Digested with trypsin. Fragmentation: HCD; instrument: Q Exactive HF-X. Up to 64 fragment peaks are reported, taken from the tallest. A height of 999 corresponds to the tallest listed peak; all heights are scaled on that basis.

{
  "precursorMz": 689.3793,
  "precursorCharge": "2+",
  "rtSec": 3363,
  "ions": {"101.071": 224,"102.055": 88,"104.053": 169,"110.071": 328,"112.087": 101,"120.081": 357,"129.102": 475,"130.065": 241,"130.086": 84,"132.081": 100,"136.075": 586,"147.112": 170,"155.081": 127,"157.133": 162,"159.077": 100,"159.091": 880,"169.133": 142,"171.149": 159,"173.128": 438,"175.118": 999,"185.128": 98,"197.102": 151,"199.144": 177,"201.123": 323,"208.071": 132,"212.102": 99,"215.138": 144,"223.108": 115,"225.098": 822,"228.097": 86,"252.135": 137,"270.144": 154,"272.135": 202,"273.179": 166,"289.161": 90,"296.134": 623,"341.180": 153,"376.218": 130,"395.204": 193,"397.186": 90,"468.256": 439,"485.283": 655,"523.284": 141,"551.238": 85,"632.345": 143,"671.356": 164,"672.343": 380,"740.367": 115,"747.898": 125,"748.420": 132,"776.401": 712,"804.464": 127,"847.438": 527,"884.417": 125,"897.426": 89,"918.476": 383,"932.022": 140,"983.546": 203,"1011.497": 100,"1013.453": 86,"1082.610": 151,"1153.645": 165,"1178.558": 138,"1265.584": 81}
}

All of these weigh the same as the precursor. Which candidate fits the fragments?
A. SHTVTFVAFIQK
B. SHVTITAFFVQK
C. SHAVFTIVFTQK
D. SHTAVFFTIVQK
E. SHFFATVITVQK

Best fit: C
For the b and y ions, the match counts are 3 for A, 3 for B, 9 for C, 4 for D and 3 for E.

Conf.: almost certain
Ions assigned:
mz,ion
101.071,imm. Q
110.071,imm. H
120.081,imm. F
129.102,y1-H2O
130.086,y1-NH3
147.112,y1
197.102,a2
225.098,b2
296.134,b3
376.218,y3
395.204,b4
523.284,y4
983.546,y8
1082.610,y9
1153.645,y10